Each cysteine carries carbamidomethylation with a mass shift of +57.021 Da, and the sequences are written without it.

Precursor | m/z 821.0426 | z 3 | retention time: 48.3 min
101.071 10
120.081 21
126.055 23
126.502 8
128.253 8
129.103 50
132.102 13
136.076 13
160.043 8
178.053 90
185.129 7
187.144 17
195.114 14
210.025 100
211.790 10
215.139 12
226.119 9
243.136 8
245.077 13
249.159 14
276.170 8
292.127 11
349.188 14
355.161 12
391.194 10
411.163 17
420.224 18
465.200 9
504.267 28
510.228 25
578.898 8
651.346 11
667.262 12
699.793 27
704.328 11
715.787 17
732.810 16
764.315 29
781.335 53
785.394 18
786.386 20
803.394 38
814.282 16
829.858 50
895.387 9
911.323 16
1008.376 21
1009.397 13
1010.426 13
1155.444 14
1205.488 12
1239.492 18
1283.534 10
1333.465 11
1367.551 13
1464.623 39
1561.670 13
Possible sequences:
- LYQGQGGVPPPGAGGDDEDFKDEL (fairly confident)
Modifications: none
Monoisotopic mass: 2460.1081 Da
Precursor mass error: -0.9 ppm
Matched intensity: 43%
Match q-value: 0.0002
Measured neutral mass: 2460.106 Da
Stretches of unproven order: L1-G7, G12-A13, G14-D16, E18-D19, K21-E23
Annotation: y1 = 132.10, y4 = 504.27, y5 = 651.35, y7 = 895.39, y8 = 1010.43, y11 = 1239.49, y13 = 1367.55, y14 = 1464.62, y14++ = 732.81, y15 = 1561.67, y15++ = 781.34, y16++ = 829.86, b7 = 704.33, b8 = 803.39, y2-H2O = 243.14, b8-H2O = 785.39, b8-NH3 = 786.39, a2 = 249.16, internal PGA = 226.12, internal PPPG = 349.19, internal DFK = 391.19, internal PPPGA = 420.22, immonium Q = 101.07, immonium F = 120.08, immonium Y = 136.08

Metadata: For digestion, trypsin was used. Fragmentation was carried out by HCD, with Q Exactive as the instrument.